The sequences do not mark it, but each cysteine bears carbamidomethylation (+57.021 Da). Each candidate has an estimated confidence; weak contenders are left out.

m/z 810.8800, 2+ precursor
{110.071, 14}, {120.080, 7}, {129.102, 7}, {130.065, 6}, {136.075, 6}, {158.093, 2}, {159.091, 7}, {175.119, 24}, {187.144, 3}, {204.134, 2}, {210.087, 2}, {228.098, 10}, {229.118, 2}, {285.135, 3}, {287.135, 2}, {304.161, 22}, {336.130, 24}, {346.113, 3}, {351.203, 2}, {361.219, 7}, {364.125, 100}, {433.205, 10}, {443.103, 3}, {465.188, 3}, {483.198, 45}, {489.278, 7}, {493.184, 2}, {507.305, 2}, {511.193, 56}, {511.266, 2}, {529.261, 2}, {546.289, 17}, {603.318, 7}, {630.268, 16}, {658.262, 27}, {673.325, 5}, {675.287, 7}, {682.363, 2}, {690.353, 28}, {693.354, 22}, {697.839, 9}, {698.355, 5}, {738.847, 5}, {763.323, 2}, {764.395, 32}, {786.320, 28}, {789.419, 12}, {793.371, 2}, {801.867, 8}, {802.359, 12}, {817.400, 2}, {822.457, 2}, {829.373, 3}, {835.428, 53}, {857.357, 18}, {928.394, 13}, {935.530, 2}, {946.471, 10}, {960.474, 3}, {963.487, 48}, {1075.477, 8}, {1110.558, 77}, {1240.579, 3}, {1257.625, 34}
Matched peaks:
- 110.07: imm. H
- 120.08: imm. F
- 158.09: y_1-NH3
- 175.12: y_1
- 285.14: int(HF)
- 287.14: y_2-NH3
- 304.16: y_2
- 336.13: a_3
- 346.11: b_3-H2O
- 364.13: b_3
- 433.21: y_3
- 483.20: a_4
- 493.18: b_4-H2O
- 511.19: b_4
- 529.26: y_4-NH3
- 546.29: y_4
- 630.27: a_5
- 658.26: b_5
- 693.35: y_5
- 697.84: y_11++
- 764.40: y_6
- 786.32: b_6
- 801.87: precursor-H2O++
- 802.36: precursor-NH3++
- 835.43: y_7
- 857.36: b_7
- 928.39: b_8
- 946.47: y_8-NH3
- 963.49: y_8
- 1110.56: y_9
- 1257.63: y_10
Leading candidate: [Gln->pyro-Glu]-QDHFFQAAFLEER
ID confidence: probable, 90%
Next best: n/a
PTMs: cyclisation to pyroglutamate on the N-terminus
Error: +5.3 ppm
Matched intensity: 81%
Bonds covered: 11 of 12
Source protein: Pleckstrin (PLEK, P08567)
Protein positions: 77-89
Taxon: Homo sapiens
Precursor neutral mass: 1619.745 Da
Residues the ladder does not order: Q1-D2

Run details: Sample: Homo sapiens. The fragments were produced by HCD.